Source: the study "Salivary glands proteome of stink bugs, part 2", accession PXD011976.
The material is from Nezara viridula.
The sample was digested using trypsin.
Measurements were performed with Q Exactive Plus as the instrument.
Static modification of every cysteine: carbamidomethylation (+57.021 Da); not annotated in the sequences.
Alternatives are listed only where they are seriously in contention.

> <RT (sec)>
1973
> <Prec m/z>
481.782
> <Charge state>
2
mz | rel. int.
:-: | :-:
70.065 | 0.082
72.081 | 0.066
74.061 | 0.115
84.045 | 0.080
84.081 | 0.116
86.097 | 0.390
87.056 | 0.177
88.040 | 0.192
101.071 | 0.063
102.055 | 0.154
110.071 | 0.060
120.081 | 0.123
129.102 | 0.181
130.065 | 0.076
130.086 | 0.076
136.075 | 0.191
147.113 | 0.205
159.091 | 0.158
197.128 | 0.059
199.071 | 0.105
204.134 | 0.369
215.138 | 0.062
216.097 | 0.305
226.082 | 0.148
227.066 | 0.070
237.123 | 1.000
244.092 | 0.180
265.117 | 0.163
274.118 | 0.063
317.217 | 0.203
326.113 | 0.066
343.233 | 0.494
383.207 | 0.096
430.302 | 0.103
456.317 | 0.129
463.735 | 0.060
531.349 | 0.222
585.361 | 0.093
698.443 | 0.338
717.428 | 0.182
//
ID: TYLEIPVK (99%)
Modifications: none
Elemental formula: C46H75N9O13
Theoretical neutral mass: 961.5484 Da
Intensity explained: 56%
Backbone bonds with an ion: 5 of 7
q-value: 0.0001
Protein: TOG domain-containing protein (NEZAVI_LOCUS12259, A0A9P0HL07)
Taxon: Nezara viridula
Neutral mass: 961.549 Da
Assignments:
70.065 immonium P
72.081 immonium V
74.061 a1
84.045 immonium E-H2O
84.081 immonium K-NH3
86.097 immonium L/I
102.055 immonium E
129.102 y1-H2O
130.086 y1-NH3
136.075 immonium Y
147.113 y1
197.128 int PV
237.123 a2
265.117 b2
343.233 y3
456.317 y4
585.361 y5
698.443 y6